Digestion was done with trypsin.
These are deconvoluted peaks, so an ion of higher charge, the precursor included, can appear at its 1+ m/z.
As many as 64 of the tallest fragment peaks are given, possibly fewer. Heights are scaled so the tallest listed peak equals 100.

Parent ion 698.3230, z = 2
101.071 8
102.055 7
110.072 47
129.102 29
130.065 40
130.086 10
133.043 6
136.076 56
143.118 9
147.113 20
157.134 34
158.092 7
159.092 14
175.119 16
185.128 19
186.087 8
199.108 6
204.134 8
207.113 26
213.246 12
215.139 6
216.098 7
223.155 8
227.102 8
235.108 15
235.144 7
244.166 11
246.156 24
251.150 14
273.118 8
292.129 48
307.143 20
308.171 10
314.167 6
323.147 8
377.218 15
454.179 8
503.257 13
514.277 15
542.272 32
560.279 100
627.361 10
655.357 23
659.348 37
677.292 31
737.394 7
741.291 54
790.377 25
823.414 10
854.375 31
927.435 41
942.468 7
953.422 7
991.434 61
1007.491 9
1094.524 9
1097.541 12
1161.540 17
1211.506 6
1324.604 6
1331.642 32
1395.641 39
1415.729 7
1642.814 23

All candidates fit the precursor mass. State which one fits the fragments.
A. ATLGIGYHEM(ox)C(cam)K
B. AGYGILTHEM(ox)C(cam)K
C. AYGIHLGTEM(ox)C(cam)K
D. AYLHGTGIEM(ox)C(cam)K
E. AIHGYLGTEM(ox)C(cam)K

C fits best. Matched b and y ions by option: 5 for A, 6 for B, 13 for C, 9 for D and 11 for E.

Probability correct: 0.99
Fragment ions: y1+ (147.113) | y2+ (307.143) | y3+ (454.179) | y6+ (741.291) | y7+ (854.375) | y8+ (991.434) | y10+ (1161.540) | y11+ (1324.604) | b2+ (235.108) | b3+ (292.129) | b5+ (542.272) | b6+ (655.357) | b9+ (942.468) | y1-H2O+ (129.102) | y1-NH3+ (130.086) | y6-CH4SO+ (677.292) | y7-CH4SO+ (790.377) | y8-CH4SO+ (927.435) | y10-CH4SO+ (1097.541) | a2+ (207.113) | a5+ (514.277) | a6+ (627.361) | p+ (1395.641) | int GIH (308.171) | immonium E (102.055) | immonium H (110.072) | immonium C(cam) (133.043) | immonium Y (136.076)